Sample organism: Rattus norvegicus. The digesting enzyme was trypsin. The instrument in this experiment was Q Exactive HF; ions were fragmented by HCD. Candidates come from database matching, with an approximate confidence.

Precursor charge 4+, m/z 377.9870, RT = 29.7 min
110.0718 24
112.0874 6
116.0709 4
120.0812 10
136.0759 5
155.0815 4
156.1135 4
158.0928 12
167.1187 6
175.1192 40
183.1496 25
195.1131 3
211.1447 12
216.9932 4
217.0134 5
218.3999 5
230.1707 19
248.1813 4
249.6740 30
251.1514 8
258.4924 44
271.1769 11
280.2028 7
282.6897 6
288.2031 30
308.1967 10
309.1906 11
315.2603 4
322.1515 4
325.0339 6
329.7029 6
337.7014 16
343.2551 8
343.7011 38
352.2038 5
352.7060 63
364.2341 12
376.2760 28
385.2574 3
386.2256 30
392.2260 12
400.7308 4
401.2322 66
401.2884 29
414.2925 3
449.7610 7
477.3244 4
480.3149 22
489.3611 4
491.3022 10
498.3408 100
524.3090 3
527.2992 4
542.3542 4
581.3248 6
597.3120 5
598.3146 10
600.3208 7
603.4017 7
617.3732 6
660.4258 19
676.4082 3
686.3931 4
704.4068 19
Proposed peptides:
- [+229.1629]-IHHSPPLPILR (prob. 99%)
Mods: a TMT 6/10/11-plex tag on the N-terminus
Mass error: -0.1 ppm
Cleavages seen: 10 of 10
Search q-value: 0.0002
Protein: Amine oxidase [flavin-containing] B (Maob, P19643)
Species: Rattus norvegicus
Residues whose order the peaks leave open: none
Explained peaks: imm. H 110.0718 | imm. R-NH3 112.0874 | y1-NH3 158.0928 | int PP-CO 167.1187 | y1 175.1192 | int PL-CO 183.1496 | int PP 195.1131 | int PL 211.1447 | whole tag 230.1707 | y4++ 249.6740 | y2-NH3 271.1769 | y2 288.2031 | int PPL 308.1967 | b3++ 309.1906 | a1 315.2603 | int HSP 322.1515 | b1 343.2551 | b4-H2O++ 343.7011 | b4++ 352.7060 | b5-H2O++ 392.2260 | b5++ 401.2322 | y3 401.2884 | b6++ 449.7610 | b2 480.3149 | y4 498.3408 | b3 617.3732 | a4 676.4082 | b4-H2O 686.3931 | b4 704.4068